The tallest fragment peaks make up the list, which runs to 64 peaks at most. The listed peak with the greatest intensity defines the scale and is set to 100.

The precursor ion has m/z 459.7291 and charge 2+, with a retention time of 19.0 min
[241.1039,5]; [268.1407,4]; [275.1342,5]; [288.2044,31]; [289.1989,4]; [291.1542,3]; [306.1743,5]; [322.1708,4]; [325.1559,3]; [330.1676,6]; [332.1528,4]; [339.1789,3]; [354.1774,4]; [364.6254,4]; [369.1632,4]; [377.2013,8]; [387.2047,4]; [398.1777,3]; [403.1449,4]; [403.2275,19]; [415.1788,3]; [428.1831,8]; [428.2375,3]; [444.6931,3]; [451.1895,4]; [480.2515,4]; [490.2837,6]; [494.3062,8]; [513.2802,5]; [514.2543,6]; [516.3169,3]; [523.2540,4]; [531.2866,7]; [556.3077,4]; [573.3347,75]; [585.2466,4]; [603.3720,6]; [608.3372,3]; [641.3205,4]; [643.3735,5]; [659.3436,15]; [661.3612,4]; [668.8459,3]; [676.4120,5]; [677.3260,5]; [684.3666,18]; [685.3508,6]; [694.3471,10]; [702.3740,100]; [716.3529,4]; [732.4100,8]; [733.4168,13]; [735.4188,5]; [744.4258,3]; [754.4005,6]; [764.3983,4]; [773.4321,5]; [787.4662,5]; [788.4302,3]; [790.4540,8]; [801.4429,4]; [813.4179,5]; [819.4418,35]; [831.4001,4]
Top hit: SEEGIDLR, 99%
Molecular formula: C37H63N11O16; Calculated mass: 917.4454 Da; Precursor mass error: -1.9 ppm; Bond coverage: 5 of 7; Protein: Chaperone protein DnaK (dnaK, A0AAC9CWC2); Observed mass: 917.444 Da; Residues whose order the peaks leave open: S1-E2, L7-R8
Assignments:
| m/z | ion |
|---|---|
| 288.2044 | y2 |
| 403.1449 | b4 |
| 403.2275 | y3 |
| 415.1788 | internal-EGID |
| 516.3169 | y4 |
| 556.3077 | y5-NH3 |
| 573.3347 | y5 |
| 684.3666 | y6-H2O |
| 685.3508 | y6-NH3 |
| 702.3740 | y6 |
| 813.4179 | y7-H2O |

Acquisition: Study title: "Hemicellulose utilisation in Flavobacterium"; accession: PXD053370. The analysed material came from Flavobacterium sp. F52. Conditions of this sample: material: whole cells; medium: minimal A medium with glucose. Digestion protease: trypsin. Instrument: Orbitrap Fusion.